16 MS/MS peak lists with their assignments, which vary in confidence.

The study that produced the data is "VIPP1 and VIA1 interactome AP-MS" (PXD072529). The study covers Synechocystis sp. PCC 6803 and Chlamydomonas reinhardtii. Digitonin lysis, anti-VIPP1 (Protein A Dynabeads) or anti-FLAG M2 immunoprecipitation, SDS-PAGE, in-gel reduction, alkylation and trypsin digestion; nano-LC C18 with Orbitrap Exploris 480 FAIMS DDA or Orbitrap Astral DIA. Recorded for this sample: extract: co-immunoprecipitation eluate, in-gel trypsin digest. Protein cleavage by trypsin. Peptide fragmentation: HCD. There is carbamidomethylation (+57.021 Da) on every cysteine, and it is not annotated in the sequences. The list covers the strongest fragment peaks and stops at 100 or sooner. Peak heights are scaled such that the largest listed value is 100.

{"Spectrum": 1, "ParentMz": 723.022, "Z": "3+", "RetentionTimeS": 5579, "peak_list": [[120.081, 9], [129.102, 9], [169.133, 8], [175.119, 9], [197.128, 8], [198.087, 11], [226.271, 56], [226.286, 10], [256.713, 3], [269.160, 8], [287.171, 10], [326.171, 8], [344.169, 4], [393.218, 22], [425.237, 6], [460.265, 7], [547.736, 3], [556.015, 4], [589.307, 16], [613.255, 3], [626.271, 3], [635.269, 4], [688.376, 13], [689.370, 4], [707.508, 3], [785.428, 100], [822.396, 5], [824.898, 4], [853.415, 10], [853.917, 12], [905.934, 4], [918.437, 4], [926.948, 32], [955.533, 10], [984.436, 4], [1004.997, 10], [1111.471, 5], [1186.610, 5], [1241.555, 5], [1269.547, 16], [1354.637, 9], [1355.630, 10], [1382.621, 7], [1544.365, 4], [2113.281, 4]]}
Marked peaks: imm(F) at 120.081, int(PV-CO) at 169.133, y_1 at 175.119, int(PV) at 197.128, b_3-H2O at 198.087, int(PVE) at 326.171, y_2-NH3 at 344.169, y_6++ at 393.218, int(PVEV) at 425.237, y_3 at 460.265, y_4 at 589.307, y_5 at 688.376, y_6 at 785.428, y_14++ at 824.898, y_15++ at 853.415, y_15++ isotope at 853.917, y_16-NH3++ at 918.437, y_16++ at 926.948, y_8 at 955.533, y_18++ at 1004.997, b_11 at 1111.471, a_13 at 1241.555, b_13 at 1269.547, a_14 at 1354.637, a_14 isotope at 1355.630, b_14 at 1382.621
Suggested sequence: GTGVFGNQAQETGIPVEVWR, carrying a sodium ion in place of a proton (+21.982 Da) at an undetermined site
Certainty: fairly high
Precursor neutral mass: 2166.044 Da

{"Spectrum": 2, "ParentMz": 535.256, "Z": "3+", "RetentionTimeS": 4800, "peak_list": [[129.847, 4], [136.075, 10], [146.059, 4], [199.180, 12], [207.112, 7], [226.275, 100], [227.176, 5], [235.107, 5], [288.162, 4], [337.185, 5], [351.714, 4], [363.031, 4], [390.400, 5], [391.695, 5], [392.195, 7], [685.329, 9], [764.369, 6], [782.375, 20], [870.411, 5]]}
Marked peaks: imm(Y) at 136.075, a_2 at 199.180, b_2 at 227.176, y_2 at 337.185, y_6++ at 391.695, y_5 at 685.329, y_6-H2O at 764.369, y_6 at 782.375
Suggested sequence: LLAYNCSPSFNW[+3.9949]K
Certainty: low
Precursor neutral mass: 1602.746 Da

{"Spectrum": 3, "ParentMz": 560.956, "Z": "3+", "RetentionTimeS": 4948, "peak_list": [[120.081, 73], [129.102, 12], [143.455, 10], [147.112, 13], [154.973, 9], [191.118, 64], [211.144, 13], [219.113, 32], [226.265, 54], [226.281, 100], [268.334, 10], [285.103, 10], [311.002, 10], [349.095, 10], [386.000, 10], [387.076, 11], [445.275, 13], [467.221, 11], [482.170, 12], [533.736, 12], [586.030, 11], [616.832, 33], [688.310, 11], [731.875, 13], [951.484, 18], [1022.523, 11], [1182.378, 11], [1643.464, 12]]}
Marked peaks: imm(F) at 120.081, y_1-H2O at 129.102, y_1 at 147.112, a_2 at 191.118, int(PL) at 211.144, b_2 at 219.113, y_4 at 445.275, y_12++ at 616.832, y_14++ at 731.875, y_9 at 951.484, y_10 at 1022.523
Suggested sequence: AFETPLAEANAVAQVK with a sodium ion in place of a proton (+21.982 Da) (unlocalised)
Certainty: low
Precursor neutral mass: 1679.846 Da

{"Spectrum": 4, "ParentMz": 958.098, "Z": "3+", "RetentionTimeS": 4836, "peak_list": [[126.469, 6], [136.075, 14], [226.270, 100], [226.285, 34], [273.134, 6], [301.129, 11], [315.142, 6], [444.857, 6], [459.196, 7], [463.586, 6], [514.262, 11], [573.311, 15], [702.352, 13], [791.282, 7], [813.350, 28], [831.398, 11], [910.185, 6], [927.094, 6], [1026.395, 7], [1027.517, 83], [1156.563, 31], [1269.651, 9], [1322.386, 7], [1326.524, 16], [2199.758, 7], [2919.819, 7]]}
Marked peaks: imm(Y) at 136.075, a_2 at 273.134, b_2 at 301.129, y_9++ at 514.262, y_5 at 573.311, y_6 at 702.352, b_7 at 813.350, y_7 at 831.398, y_9 at 1027.517, y_10 at 1156.563, y_11 at 1269.651, b_12 at 1326.524
Suggested sequence: HYPGQTEPDGEDYNIEPVEEGPRPF
Certainty: fairly high
Precursor neutral mass: 2871.272 Da

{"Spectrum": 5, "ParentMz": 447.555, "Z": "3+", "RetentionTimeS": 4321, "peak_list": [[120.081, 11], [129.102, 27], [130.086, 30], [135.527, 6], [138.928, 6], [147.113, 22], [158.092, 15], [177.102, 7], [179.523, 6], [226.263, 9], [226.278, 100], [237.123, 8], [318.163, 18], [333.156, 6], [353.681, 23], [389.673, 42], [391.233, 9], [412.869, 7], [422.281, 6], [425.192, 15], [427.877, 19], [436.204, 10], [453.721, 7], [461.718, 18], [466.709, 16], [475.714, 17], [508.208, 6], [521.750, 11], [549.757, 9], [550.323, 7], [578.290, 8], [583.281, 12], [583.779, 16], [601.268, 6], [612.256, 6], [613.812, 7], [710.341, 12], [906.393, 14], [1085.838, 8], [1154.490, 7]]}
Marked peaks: imm(F) at 120.081, y_1-H2O at 129.102, y_1-NH3 at 130.086, y_1 at 147.113, a_2 at 158.092, y_3 at 391.233, y_9++ at 521.750, y_10++ at 578.290, y_11++ at 613.812
Suggested sequence: NAIVQVDATPFK, carrying a calcium ion in place of two protons (+37.947 Da) at an undetermined site
Certainty: low
Precursor neutral mass: 1339.643 Da

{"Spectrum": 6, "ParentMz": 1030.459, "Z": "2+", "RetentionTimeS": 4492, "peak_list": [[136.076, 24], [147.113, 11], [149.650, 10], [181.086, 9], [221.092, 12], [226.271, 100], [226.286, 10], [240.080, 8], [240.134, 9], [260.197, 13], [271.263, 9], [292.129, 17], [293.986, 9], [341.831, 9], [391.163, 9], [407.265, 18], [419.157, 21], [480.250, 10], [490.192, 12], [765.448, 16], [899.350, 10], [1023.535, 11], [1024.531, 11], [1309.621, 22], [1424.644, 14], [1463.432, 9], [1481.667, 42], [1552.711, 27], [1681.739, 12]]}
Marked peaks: imm(Y) at 136.076, y_1 at 147.113, int(YG) at 221.092, y_2 at 260.197, int(YGA) at 292.129, y_3 at 407.265, b_4-H2O at 419.157, b_5-H2O at 490.192, y_7 at 765.448, y_9 at 1023.535, y_9 isotope at 1024.531, y_13 at 1309.621, y_14 at 1424.644, y_15 at 1481.667, y_16 at 1552.711
Suggested sequence: ESYGAAGN[+0.9840]GGGDEEGTTVFIK
Certainty: fairly high
Precursor neutral mass: 2058.903 Da

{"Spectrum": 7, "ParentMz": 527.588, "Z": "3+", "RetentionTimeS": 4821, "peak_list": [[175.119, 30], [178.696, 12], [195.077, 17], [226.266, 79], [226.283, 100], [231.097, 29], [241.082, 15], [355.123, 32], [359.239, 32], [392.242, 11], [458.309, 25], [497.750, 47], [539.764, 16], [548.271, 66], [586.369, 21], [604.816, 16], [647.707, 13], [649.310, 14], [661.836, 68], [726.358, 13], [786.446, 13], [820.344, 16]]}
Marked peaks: y_1 at 175.119, a_2 at 231.097, b_2-H2O at 241.082, b_3-H2O at 355.123, y_3 at 359.239, y_4 at 458.309, y_9++ at 497.750, y_10-NH3++ at 539.764, y_10++ at 548.271, y_5 at 586.369, y_11++ at 604.816, y_12++ at 661.836, y_13++ at 726.358, y_7 at 786.446
Suggested sequence: EENLTGEAEQVLAR, carrying a sodium ion in place of a proton (+21.982 Da) at an undetermined site
Certainty: fairly high
Precursor neutral mass: 1579.742 Da

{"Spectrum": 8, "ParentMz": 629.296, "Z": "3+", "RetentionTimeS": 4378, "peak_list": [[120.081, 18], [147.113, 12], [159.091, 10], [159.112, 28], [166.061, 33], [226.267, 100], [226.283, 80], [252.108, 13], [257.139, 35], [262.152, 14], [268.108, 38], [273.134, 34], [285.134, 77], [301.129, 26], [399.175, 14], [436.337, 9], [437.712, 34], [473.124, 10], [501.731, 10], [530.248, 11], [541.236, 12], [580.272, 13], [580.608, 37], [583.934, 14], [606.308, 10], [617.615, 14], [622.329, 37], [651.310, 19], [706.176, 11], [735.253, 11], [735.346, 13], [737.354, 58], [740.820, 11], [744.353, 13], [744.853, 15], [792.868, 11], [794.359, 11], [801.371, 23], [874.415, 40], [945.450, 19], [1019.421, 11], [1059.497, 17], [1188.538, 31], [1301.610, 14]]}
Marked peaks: imm(F) at 120.081, imm(W) at 159.091, int(HN) at 252.108, a_2 at 257.139, y_2 at 262.152, int(NW-CO) at 273.134, b_2 at 285.134, int(NW) at 301.129, b_3 at 399.175, y_7++ at 437.712, y_9++ at 530.248, y_14+++ at 580.272, y_5 at 622.329, y_11++ at 651.310, y_12-H2O++ at 735.346, y_6 at 737.354, y_12++ at 744.353, y_12++ isotope at 744.853, y_13-NH3++ at 792.868, y_13++ at 801.371, y_7 at 874.415, y_8 at 945.450, y_9 at 1059.497, y_10 at 1188.538, y_11 at 1301.610
Suggested sequence: FHNWLENAHDW[+3.9949]AVSR
Certainty: fairly high
Precursor neutral mass: 1884.866 Da

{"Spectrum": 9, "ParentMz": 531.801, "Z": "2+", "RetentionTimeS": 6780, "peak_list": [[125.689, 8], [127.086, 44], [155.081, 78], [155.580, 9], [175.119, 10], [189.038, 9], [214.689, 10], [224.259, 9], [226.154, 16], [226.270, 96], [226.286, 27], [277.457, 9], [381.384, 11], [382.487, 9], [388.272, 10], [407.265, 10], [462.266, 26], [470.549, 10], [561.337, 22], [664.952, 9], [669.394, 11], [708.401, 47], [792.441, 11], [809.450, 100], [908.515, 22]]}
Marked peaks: a_2 at 127.086, b_2 at 155.081, y_1 at 175.119, a_3 at 226.154, y_4 at 462.266, y_5 at 561.337, y_6 at 708.401, y_7 at 809.450, y_8 at 908.515
Suggested sequence: GPVTFVSLSR
Certainty: high
Precursor neutral mass: 1061.587 Da

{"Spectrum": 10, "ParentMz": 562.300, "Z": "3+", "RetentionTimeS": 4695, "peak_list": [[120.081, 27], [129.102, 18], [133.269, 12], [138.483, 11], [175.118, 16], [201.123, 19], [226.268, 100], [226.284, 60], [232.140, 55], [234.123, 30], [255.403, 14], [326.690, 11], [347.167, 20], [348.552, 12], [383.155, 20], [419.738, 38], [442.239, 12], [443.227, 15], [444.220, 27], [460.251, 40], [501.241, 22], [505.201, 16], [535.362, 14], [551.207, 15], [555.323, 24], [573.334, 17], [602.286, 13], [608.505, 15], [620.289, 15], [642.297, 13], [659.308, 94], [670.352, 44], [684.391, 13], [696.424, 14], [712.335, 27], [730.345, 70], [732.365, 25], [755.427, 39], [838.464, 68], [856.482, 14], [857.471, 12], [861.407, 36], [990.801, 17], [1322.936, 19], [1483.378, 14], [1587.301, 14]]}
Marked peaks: y_1 at 175.118, a_2 at 201.123, y_2 at 232.140, y_3 at 347.167, b_8-H2O++ at 419.738, y_4 at 444.220, y_5 at 501.241, y_6 at 602.286, y_7 at 659.308, b_6 at 684.391, y_8-H2O at 712.335, y_8 at 730.345, b_7 at 755.427, b_8-H2O at 838.464, b_8 at 856.482
Suggested sequence: DLKVDLATVAGTGPN[+0.9840]GR
Certainty: high
Precursor neutral mass: 1683.878 Da

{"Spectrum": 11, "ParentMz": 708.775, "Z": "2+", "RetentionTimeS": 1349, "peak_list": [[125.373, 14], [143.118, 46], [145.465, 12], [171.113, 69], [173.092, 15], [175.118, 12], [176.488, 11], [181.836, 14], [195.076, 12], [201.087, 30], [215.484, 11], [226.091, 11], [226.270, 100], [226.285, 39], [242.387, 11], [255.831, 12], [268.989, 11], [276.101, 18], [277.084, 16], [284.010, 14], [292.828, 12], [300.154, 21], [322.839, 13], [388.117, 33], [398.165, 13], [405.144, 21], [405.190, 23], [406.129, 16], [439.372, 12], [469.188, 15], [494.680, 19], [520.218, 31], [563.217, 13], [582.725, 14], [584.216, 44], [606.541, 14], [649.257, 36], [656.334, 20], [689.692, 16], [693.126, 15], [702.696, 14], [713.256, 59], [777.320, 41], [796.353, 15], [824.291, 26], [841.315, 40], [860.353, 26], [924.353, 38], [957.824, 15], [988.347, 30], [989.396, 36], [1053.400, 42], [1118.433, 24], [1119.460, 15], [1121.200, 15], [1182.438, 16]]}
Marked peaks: a_2 at 143.118, b_2 at 171.113, y_1 at 175.118, b_3 at 300.154, int(EEM[+15.9949]-H2O) at 388.117, int(EM[+15.9949]Q) at 405.144, int(EEM[+15.9949]) at 406.129, y_3 at 469.188, y_7++ at 494.680, y_4 at 584.216, y_5 at 713.256, y_6-NH3 at 824.291, y_6 at 841.315, y_7-CH4SO at 924.353, y_7 at 988.347, y_8-CH4SO at 1053.400, y_9-CH4SO at 1182.438
Suggested sequence: VAEEM[+15.9949]QEDMM[+31.9898]R
Certainty: low
Not ruled out: VAEEM[+15.9949]QEDM[+31.9898]MR [low]
Precursor neutral mass: 1415.535 Da

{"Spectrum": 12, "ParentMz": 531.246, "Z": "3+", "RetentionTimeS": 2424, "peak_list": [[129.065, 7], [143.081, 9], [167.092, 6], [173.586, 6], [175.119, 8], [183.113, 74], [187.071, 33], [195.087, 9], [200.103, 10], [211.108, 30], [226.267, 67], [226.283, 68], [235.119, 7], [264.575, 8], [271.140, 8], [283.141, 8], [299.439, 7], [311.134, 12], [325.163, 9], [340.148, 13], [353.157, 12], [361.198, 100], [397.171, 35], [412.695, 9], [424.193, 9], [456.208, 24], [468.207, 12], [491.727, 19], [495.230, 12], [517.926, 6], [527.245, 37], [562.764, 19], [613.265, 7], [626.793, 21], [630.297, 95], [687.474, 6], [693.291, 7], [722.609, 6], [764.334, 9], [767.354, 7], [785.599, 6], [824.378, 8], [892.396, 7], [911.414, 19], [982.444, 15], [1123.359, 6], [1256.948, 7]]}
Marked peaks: int(GA) at 129.065, int(AA) at 143.081, int(GH-CO) at 167.092, y_1 at 175.119, a_2 at 183.113, int(EG) at 187.071, int(GH) at 195.087, int(GAA) at 200.103, b_2 at 211.108, int(HP) at 235.119, int(GAAA) at 271.140, b_3 at 340.148, int(ASGH) at 353.157, y_2 at 361.198, b_4 at 397.171, y_7++ at 412.695, y_8++ at 456.208, b_5 at 468.207, y_9++ at 491.727, y_10++ at 527.245, y_11++ at 562.764, y_5-NH3 at 613.265, y_13++ at 626.793, y_5 at 630.297, y_6 at 767.354, y_7 at 824.378, y_8 at 911.414, y_9 at 982.444
Suggested sequence: [-18.0106]-EVEGAAAASGHPGDWR
Certainty: medium
Precursor neutral mass: 1590.716 Da

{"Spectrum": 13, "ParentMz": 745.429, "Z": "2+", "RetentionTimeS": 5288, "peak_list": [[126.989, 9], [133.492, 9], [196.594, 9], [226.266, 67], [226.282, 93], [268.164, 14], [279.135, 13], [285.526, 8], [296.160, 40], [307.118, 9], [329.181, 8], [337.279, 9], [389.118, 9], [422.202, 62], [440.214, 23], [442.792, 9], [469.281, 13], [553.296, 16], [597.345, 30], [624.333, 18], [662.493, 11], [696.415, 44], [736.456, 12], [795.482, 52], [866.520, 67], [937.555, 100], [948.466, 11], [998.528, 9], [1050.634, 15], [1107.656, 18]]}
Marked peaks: a_3 at 268.164, b_3 at 296.160, int(AISG) at 329.181, b_5-H2O at 422.202, b_5 at 440.214, y_9++ at 469.281, b_6 at 553.296, y_5 at 597.345, b_7 at 624.333, y_6 at 696.415, y_7 at 795.482, y_8 at 866.520, y_9 at 937.555, y_10 at 1050.634, y_11 at 1107.656
Suggested sequence: [-18.0106]-EAISGLAAVVTHLAR
Certainty: medium
Precursor neutral mass: 1488.843 Da

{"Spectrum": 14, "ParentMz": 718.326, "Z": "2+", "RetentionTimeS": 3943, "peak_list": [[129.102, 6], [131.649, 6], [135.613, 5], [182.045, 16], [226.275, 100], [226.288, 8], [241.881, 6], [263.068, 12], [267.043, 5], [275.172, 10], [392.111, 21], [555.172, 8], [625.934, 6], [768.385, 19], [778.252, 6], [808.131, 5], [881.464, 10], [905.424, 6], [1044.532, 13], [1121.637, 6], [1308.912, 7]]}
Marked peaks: y_1-H2O at 129.102, b_2 at 263.068, y_3 at 275.172, b_3 at 392.111, b_4 at 555.172, y_8 at 768.385, y_9 at 881.464, y_10 at 1044.532
Suggested sequence: N[+0.9840]M[+15.9949]EYISYAATAGK
Certainty: fairly high
Precursor neutral mass: 1434.637 Da

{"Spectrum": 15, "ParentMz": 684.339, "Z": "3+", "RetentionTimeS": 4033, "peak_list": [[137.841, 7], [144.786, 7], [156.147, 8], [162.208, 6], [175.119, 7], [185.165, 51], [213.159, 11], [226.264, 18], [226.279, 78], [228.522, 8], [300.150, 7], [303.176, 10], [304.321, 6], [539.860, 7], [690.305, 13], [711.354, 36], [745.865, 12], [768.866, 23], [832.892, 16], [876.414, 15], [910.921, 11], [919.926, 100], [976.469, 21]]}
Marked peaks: y_1 at 175.119, a_2 at 185.165, b_2 at 213.159, y_2 at 303.176, y_5 at 690.305, y_11++ at 711.354, y_12++ at 768.866, y_13++ at 832.892, y_14++ at 876.414, y_15-H2O++ at 910.921, y_15++ at 919.926, y_16++ at 976.469
Suggested sequence: VLSSQN[+0.9840]GREYLLEEEQR
Certainty: high
Precursor neutral mass: 2049.995 Da

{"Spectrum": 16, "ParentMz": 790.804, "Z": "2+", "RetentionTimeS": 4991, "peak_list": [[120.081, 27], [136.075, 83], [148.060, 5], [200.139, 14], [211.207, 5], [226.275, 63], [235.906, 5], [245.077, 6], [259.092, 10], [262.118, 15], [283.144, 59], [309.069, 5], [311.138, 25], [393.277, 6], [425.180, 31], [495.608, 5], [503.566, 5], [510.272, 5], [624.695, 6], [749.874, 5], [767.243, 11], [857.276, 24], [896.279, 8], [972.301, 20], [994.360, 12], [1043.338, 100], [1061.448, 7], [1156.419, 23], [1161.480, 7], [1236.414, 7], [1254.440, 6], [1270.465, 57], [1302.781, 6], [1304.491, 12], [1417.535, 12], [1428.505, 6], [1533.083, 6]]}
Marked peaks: imm(F) at 120.081, imm(Y) at 136.075, y_1 at 148.060, int(ED) at 245.077, y_2-H2O at 259.092, int(FN) at 262.118, a_2 at 283.144, b_2 at 311.138, b_3 at 425.180, y_7 at 857.276, y_8 at 972.301, y_9 at 1043.338, y_10 at 1156.419, y_11 at 1270.465, b_11 at 1304.491, y_12 at 1417.535
Suggested sequence: YFNIADNEAEDEE with a sodium ion in place of a proton (+21.982 Da) (unlocalised)
Certainty: fairly high
Precursor neutral mass: 1579.593 Da